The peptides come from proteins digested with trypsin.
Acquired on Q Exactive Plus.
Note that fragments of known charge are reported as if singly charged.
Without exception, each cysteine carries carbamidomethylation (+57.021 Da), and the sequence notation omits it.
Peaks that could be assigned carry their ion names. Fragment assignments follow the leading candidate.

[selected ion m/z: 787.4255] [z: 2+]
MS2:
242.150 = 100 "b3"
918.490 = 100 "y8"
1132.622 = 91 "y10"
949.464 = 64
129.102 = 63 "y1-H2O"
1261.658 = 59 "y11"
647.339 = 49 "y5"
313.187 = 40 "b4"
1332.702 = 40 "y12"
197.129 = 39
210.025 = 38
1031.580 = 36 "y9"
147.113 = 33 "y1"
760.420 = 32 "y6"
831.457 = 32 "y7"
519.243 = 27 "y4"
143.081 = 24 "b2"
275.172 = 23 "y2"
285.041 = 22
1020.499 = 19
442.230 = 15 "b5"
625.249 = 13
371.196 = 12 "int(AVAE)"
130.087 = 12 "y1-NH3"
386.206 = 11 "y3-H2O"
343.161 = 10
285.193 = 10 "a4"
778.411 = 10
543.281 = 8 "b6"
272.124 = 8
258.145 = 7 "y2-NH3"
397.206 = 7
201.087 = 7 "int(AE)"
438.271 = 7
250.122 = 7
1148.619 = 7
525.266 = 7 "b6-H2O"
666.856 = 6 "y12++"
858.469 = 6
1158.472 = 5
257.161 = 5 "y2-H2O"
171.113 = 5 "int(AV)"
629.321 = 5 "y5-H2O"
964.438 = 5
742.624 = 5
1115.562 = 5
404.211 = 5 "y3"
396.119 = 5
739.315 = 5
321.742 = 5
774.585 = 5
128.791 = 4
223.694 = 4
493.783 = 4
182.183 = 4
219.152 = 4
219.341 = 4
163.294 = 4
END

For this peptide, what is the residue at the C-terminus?
Lysine, written K.

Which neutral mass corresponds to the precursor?
Using (m/z − 1.00728) × 2, the mass is 1572.836 Da.

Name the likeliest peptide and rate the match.
AAVAETLSAIKDEQK
Assignment confidence: 0.99

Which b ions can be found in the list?
b2, b3, b4, b5 and b6.

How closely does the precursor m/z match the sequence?
The calculated value is m/z 787.4252, and the resulting error is +0.3 ppm.

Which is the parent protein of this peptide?
Putative Mg-chelatase subunit (NVIE_008220, A0A060HIB4), residues 490 to 504.

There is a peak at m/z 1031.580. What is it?
Peak at m/z 1031.580, assigned y9: the last 9 residues (LSAIKDEQK), charge 1+.